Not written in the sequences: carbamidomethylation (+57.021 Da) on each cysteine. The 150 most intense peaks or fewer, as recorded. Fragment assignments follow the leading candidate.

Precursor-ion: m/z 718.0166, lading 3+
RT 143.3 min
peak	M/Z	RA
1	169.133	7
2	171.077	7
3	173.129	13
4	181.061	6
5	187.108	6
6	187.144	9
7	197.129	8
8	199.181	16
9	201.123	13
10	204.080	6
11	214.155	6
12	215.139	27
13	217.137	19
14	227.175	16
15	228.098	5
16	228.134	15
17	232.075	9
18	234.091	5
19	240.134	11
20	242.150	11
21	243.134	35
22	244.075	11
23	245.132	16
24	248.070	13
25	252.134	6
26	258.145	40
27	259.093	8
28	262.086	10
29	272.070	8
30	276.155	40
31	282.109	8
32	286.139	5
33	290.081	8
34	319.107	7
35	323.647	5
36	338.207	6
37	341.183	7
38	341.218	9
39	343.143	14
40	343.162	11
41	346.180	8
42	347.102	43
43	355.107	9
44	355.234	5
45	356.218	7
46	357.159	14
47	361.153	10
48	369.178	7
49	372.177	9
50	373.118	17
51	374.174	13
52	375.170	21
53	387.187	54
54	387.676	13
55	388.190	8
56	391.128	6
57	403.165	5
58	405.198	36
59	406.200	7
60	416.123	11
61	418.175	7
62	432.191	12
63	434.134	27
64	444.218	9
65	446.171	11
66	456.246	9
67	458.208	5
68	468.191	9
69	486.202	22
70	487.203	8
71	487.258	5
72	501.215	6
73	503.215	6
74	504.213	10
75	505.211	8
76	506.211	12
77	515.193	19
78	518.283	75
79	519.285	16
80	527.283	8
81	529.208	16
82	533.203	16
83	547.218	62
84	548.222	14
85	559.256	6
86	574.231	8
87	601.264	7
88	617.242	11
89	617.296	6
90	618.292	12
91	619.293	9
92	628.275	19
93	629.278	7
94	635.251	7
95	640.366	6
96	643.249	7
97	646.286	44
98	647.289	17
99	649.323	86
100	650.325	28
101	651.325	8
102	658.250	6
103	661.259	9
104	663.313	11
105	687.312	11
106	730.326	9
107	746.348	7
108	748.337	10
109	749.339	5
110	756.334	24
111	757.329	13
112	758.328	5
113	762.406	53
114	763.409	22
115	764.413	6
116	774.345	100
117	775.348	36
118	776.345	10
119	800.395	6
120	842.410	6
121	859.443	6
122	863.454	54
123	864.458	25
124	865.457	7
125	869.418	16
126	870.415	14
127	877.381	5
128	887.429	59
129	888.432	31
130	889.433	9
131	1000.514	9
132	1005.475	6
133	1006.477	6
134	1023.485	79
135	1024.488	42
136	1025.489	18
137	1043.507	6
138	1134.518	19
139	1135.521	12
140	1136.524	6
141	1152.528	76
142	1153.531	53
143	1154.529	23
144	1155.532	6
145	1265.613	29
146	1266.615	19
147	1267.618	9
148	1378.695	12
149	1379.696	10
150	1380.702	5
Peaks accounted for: 173.129 is a2; 187.144 is internal TL-CO; 197.129 is internal TL-H2O; 199.181 is internal LL-CO; 201.123 is b2; 204.080 is internal CA-CO; 214.155 is internal QL-CO; 215.139 is internal TL; 217.137 is internal LM-CO; 227.175 is internal LL; 228.134 is internal VQ; 232.075 is internal CA; 234.091 is internal CT-CO; 242.150 is internal QL; 243.134 is internal LE; 244.075 is internal CT-H2O; 245.132 is internal LM; 248.070 is internal SC; 258.145 is y2-H2O; 259.093 is internal EE; 262.086 is internal CT; 272.070 is internal EC-H2O; 276.155 is y2; 286.139 is internal ADV; 290.081 is internal EC; 319.107 is internal SCA; 338.207 is internal LLE-H2O; 341.218 is internal VQL; 343.143 is b3-H2O; 343.162 is internal DVQ; 346.180 is internal TLM; 347.102 is internal CAD; 355.234 is internal QLL; 356.218 is internal LLE; 357.159 is internal CTL-H2O; 361.153 is b3; 372.177 is internal LEE; 373.118 is internal ECT-H2O; 374.174 is internal MLE; 375.170 is internal CTL; 387.187 is y3-H2O; 388.190 is y3-H2O isotope; 391.128 is internal ECT; 403.165 is internal LEC; 405.198 is y3; 406.200 is y3 isotope; 432.191 is b4; 434.134 is internal SCAD; 446.171 is internal CADV; 456.246 is internal DVQL; 487.258 is internal LMLE; 503.215 is internal MLEE; 504.213 is internal LECT; 506.211 is internal CTLM; 518.283 is y4; 519.285 is y4 isotope; 529.208 is b5-H2O; 547.218 is b5; 548.222 is b5 isotope; 618.292 is a6; 619.293 is a6 isotope; 628.275 is b6-H2O; 629.278 is b6-H2O isotope; 646.286 is b6; 647.289 is b6 isotope; 649.323 is y5; 650.325 is y5 isotope; 651.325 is y5 2nd isotope; 746.348 is a7; 756.334 is b7-H2O; 762.406 is y6; 763.409 is y6 isotope; 764.413 is y6 2nd isotope; 774.345 is b7; 775.348 is b7 isotope; 776.345 is b7 2nd isotope; 863.454 is y7; 864.458 is y7 isotope; 865.457 is y7 2nd isotope; 869.418 is b8-H2O; 870.415 is b8-H2O isotope; 887.429 is b8; 888.432 is b8 isotope; 889.433 is b8 2nd isotope; 1000.514 is b9; 1005.475 is y8-H2O; 1006.477 is y8-H2O isotope; 1023.485 is y8; 1024.488 is y8 isotope; 1025.489 is y8 2nd isotope; 1134.518 is y9-H2O; 1135.521 is y9-H2O isotope; 1136.524 is y9-H2O 2nd isotope; 1152.528 is y9; 1153.531 is y9 isotope; 1154.529 is y9 2nd isotope; 1155.532 is y9 3rd isotope; 1265.613 is y10; 1266.615 is y10 isotope; 1267.618 is y10 2nd isotope; 1378.695 is y11; 1379.696 is y11 isotope; 1380.702 is y11 2nd isotope
First choice: LSCADVQLLECTLMLEEK
Posterior probability: 99%
Formula: C90H154N22O32S3
Calculated mass: 2151.0262 Da
Backbone bonds with an ion: 15 of 17
From protein: Glutathione S-transferase (gsta.1, A0A8C4DC55)
Organism: Dicentrarchus labrax
Precursor neutral mass: 2151.028 Da
Order taken from the database: L1-S2, E17-K18

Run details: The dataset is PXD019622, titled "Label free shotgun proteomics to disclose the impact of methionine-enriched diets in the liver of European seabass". Source species: Dicentrarchus labrax. Experimental condition: material: liver; time: 85 days of feeding. The sample was digested using trypsin. Run on Q Exactive.